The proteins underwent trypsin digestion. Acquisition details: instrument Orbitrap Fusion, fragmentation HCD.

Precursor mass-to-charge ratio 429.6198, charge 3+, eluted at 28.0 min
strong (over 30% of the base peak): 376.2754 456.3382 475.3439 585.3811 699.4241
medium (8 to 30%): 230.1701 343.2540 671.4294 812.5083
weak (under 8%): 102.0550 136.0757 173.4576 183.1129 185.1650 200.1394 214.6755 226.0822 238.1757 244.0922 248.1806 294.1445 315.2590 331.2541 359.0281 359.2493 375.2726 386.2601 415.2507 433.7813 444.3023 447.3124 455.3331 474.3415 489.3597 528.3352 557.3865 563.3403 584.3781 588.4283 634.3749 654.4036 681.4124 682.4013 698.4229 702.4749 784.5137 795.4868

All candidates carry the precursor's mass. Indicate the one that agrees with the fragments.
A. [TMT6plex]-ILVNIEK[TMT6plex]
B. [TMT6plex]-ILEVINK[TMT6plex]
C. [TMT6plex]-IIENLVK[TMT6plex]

C

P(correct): 0.99
Interpreted peaks: Imm-E 102.0550 | internal-EN-H2O 226.0822 | intact tag 230.1701 | y2++ 238.1757 | internal-EN 244.0922 | a1 315.2590 | b1 343.2540 | y1-NH3 359.2493 | y1 376.2754 | b2 456.3382 | y2 475.3439 | a3 557.3865 | b3 585.3811 | y3 588.4283 | a4 671.4294 | b4-H2O 681.4124 | b4-NH3 682.4013 | b4 699.4241 | y4 702.4749 | a5 784.5137 | b5-NH3 795.4868 | b5 812.5083